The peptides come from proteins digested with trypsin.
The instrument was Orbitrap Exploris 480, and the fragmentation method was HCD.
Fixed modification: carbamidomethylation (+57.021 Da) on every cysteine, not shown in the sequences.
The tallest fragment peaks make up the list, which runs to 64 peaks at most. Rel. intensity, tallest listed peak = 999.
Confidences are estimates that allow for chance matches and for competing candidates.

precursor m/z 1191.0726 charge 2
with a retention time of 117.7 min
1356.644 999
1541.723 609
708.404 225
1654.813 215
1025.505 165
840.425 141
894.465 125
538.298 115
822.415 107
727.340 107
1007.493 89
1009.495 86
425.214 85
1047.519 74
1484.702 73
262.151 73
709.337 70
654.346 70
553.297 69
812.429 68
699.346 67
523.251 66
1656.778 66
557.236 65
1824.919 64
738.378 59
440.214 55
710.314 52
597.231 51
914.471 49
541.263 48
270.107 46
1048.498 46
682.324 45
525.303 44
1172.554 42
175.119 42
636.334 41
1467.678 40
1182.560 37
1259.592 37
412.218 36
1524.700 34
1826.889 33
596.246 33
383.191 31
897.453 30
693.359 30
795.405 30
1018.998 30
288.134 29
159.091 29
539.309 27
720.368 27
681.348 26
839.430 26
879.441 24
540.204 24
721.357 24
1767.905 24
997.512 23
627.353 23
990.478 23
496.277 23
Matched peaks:
immonium W: 159.091
y_1: 175.119
y_2: 262.151
internal-GPD: 270.107
b_2: 288.134
internal-PDGL: 383.191
y_3: 425.214
internal-PDGLI: 496.277
y_4: 538.298
internal-PDGLIG: 553.297
b_5: 557.236
b_6-H2O: 596.246
a_7: 699.346
y_6: 708.404
b_7-H2O: 709.337
b_7: 727.340
a_8: 812.429
b_8-H2O: 822.415
b_8: 840.425
b_9-H2O: 879.441
y_8: 894.465
b_9: 897.453
a_10: 997.512
b_10-H2O: 1007.493
y_9: 1009.495
y_19^2: 1018.998
b_10: 1025.505
y_20^2: 1047.519
y_10: 1172.554
precursor-NH3^2: 1182.560
y_11: 1259.592
y_12: 1356.644
y_13-NH3: 1467.678
y_13: 1484.702
y_14-NH3: 1524.700
y_14: 1541.723
y_15: 1654.813
y_16: 1767.905
y_17: 1824.919
Proposed sequence: WTGPDGLIGQPSYDADGILYSR (prob. 99%)
Monoisotopic mass: 2380.1335 Da | Bonds covered: 17 of 21 | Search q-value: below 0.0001 | Order not fixed by the main ion series: W1-T2, P4-D5, A15-D16, G17-I18